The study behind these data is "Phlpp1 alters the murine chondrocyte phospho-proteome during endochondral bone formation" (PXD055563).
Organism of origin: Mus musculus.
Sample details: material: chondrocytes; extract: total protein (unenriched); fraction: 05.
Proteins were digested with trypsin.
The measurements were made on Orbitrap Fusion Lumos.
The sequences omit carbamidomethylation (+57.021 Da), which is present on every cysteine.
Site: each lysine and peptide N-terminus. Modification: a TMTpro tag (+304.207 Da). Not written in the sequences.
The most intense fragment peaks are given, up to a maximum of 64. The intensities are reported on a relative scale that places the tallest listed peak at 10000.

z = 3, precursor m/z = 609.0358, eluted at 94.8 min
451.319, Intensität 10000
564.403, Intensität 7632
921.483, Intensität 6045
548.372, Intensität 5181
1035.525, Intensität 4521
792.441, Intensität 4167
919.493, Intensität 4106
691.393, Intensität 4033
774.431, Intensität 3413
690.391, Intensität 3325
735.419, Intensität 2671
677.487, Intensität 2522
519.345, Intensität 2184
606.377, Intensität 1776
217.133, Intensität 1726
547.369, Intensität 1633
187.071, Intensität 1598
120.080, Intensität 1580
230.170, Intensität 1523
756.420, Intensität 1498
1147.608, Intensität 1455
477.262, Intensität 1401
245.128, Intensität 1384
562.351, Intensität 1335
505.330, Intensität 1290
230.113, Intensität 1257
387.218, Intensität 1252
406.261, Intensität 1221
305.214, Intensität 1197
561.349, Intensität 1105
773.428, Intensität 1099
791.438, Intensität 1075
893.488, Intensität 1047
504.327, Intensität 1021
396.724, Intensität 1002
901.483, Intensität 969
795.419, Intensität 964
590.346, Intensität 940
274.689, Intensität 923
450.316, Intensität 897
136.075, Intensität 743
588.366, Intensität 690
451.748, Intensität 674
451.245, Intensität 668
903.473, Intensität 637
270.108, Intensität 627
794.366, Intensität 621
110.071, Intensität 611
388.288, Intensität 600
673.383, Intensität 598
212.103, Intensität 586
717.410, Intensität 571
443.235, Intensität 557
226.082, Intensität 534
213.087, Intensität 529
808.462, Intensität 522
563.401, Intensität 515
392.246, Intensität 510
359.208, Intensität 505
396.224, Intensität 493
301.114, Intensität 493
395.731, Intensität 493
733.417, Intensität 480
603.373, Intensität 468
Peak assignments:
int(EG) 187.071
int(GEN) 301.114
tag ion 305.214
b_1+ 406.261
y_1+ 451.319
b_2+ 519.345
y_2+ 564.403
b_3-H2O+ 588.366
b_3+ 606.377
y_3+ 677.487
b_4-H2O+ 717.410
b_4+ 735.419
b_5-H2O+ 774.431
b_5+ 792.441
a_6+ 893.488
b_6-H2O+ 903.473
b_6+ 921.483
b_7+ 1035.525
Assignment: TISEGENLLLK (0.99)
Formula: C69[13C]14H143N15[15N]4O25 | Precursor mass error: +0.1 ppm | Share of listed intensity explained: 49% | Cleavages seen: 10 of 10 | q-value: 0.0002 | From protein: Dystonin (Dst, Q91ZU6) | Location: 4837-4847 | Protein's organism: Mus musculus | Observed mass: 1824.086 Da | Residues the ladder does not order: none